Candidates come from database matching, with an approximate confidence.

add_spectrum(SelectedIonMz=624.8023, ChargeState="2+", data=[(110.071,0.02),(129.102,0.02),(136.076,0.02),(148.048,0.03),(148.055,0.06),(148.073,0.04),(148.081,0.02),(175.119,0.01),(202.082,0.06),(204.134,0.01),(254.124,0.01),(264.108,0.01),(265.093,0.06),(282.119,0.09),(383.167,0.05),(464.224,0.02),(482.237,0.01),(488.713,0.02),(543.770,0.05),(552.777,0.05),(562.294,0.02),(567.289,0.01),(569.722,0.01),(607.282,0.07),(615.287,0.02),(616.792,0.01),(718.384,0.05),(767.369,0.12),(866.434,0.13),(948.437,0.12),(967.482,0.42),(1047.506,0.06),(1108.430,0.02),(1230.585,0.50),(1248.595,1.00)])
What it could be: {"[+57.0215]-SHTVAEASYAR": 0.65, "SH[+57.0215]TVAEASYAR": 0.15, "something else": 0.20}
These differ only in where the modification sits.
Protein: Unconventional myosin-Ig (Myo1g, Q5SUA5)
Protein positions: 348-358
Organism: Mus musculus
Neutral mass: 1247.590 Da
Annotation (first sequence): immonium H = 110.071, immonium Y = 136.076, y1 = 175.119, a2 = 254.124, b2-H2O = 264.108, b2 = 282.119, b3 = 383.167, b4-H2O = 464.224, b4 = 482.237, y10-H2O^2 = 543.770, y10^2 = 552.777, y5 = 567.289, y7 = 767.369, y8 = 866.434, y9 = 967.482, p = 1248.595

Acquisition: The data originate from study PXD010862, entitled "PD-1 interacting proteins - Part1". In terms of species, the sample is from Mus musculus. Sample conditions: material: CD4+ effector T cells; extract: Strep-Tactin affinity purification of PD-1 complexes. Digested with trypsin. What were the spectra measured on? Orbitrap Fusion Lumos. Fragments with a clear isotope pattern were recalculated as singly charged ions.